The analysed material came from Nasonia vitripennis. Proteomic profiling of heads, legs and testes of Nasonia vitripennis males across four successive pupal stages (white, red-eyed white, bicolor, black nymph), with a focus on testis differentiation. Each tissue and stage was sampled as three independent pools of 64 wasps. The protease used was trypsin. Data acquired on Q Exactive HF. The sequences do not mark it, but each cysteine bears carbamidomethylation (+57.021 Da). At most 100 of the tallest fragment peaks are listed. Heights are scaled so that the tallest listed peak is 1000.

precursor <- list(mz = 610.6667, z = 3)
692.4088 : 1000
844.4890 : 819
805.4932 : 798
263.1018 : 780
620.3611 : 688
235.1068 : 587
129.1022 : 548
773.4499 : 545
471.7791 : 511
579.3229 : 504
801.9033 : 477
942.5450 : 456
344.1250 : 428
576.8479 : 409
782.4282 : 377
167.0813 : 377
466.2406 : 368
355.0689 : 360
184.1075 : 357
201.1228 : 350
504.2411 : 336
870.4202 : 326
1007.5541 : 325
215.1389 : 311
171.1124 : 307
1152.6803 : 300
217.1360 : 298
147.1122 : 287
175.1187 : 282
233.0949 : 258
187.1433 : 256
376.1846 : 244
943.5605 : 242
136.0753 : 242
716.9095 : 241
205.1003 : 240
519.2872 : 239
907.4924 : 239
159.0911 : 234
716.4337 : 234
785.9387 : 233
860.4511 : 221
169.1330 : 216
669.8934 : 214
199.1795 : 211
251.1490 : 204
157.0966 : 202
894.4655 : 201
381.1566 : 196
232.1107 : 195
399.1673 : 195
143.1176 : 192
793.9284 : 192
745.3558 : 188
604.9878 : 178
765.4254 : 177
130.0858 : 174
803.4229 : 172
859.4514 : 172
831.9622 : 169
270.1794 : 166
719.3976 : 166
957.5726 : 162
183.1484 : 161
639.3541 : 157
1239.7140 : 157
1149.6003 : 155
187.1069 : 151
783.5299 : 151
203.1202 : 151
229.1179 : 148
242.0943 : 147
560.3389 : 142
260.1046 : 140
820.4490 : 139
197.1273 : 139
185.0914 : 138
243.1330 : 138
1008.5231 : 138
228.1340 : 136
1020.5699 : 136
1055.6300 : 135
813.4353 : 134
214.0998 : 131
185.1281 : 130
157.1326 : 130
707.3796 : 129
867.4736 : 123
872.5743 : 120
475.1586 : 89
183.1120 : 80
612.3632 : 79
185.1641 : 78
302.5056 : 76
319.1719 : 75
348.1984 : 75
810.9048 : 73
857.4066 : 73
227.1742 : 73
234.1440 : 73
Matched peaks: 175.1187 (y1); 319.1719 (y3); 466.2406 (y4); 579.3229 (y5); 692.4088 (y6); 805.4932 (y7); 942.5450 (y8); 471.7791 (y8²⁺); 1055.6300 (y9); 1152.6803 (y10); 576.8479 (y10²⁺); 1239.7140 (y11); 620.3611 (y11²⁺); 669.8934 (y12²⁺); 785.9387 (y14²⁺); 260.1046 (b2); 242.0943 (b2-H2O); 344.1250 (b3-NH3); 475.1586 (b4-NH3); 870.4202 (b8-H2O); 504.2411 (b9-H2O²⁺); 232.1107 (a2); 604.9878 (p-NH3³⁺)
Candidate sequences:
- QMTMVSPLHLLLFGSR, 99%
Precursor mass error: +5.0 ppm | Matched intensity: 32% | Backbone bonds with an ion: 12 of 15 | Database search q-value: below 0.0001 | Measured neutral mass: 1828.978 Da